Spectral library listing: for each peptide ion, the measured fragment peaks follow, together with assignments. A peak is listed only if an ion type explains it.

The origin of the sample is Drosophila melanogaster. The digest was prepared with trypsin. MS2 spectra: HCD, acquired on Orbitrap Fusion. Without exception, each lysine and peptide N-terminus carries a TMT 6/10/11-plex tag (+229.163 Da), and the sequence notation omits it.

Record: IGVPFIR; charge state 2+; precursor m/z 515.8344
158.093  8 "y1-NH3"
175.119  56 "y1"
217.134  7 "internal-PF-CO"
230.170  45 "tag ion"
245.128  15 "internal-PF"
271.176  15 "y2-NH3"
288.203  4 "y2"
315.259  16 "a1"
343.254  15 "b1"
358.212  6 "internal-PFI"
400.276  29 "b2"
418.245  4 "y3-NH3"
471.349  20 "a3"
499.344  100 "b3"
506.829  2 "precursor-H2O 2+"
532.324  22 "y4"
596.397  5 "b4"
631.393  3 "y5"
688.414  38 "y6"
715.471  22 "a5"
743.466  51 "b5"
828.555  5 "a6"
856.550  6 "b6"
Certainty: high

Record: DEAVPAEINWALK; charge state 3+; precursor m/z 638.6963
141.102  5 "internal-PA-CO"
159.092  24 "imm W"
169.097  12 "internal-PA"
230.170  27 "tag ion"
298.140  22 "internal-PAE"
376.276  44 "y1"
474.240  10 "b2"
489.360  56 "y2"
545.278  43 "b3"
560.398  51 "y3"
616.351  14 "a4"
644.346  100 "b4"
746.478  16 "y4"
812.437  15 "b6"
860.521  12 "y5"
941.480  39 "b7"
1054.564  4 "b8"
1168.607  8 "b9"
Certainty: high